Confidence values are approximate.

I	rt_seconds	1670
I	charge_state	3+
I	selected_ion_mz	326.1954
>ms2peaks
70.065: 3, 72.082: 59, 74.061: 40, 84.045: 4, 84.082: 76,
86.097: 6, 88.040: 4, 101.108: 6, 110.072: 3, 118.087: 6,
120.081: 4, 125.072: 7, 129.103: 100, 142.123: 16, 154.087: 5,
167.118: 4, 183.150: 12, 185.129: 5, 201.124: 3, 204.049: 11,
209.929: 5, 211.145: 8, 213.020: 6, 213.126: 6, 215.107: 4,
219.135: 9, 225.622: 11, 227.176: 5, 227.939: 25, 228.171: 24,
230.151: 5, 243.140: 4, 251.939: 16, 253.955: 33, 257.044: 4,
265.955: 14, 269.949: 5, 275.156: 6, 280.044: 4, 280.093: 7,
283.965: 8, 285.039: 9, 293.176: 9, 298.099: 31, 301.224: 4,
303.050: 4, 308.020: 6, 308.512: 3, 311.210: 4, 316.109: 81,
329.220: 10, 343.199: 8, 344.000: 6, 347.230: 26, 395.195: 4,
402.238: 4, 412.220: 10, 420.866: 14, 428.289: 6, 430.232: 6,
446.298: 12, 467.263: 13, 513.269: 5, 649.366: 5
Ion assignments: 72.08 [imm(V)], 74.06 [imm(T)], 84.08 [imm(K-NH3)], 88.04 [imm(D)], 101.11 [a1+], 118.09 [y1+], 201.12 [y2-H2O+], 211.15 [b2-NH3+], 219.14 [y2+], 228.17 [b2+], 329.22 [y3-H2O+], 343.20 [b3+], 347.23 [y3+], 402.24 [a4+], 412.22 [b4-H2O+], 428.29 [y4-H2O+], 430.23 [b4+], 446.30 [y4+], 513.27 [b5-H2O+]
Rank 1: KVDSTVKTV [0.99]
Modifications: none; Formula: C42H77N11O15; Calculated monoisotopic mass: 975.5601 Da; Mass error: +4.4 ppm; Backbone bonds with an ion: 7 of 8; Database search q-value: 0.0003; Protein match: Poly(A) polymerase gamma (PAPOLG, Q9BWT3); Location: 590-598; Organism: Homo sapiens

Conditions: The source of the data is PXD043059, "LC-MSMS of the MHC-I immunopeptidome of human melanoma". Sample source (organism): Homo sapiens. Conditions of this sample: extract: MHC class I immunoprecipitated peptides. No protease digestion was performed before the peptides were measured. Spectra were acquired on orbitrap.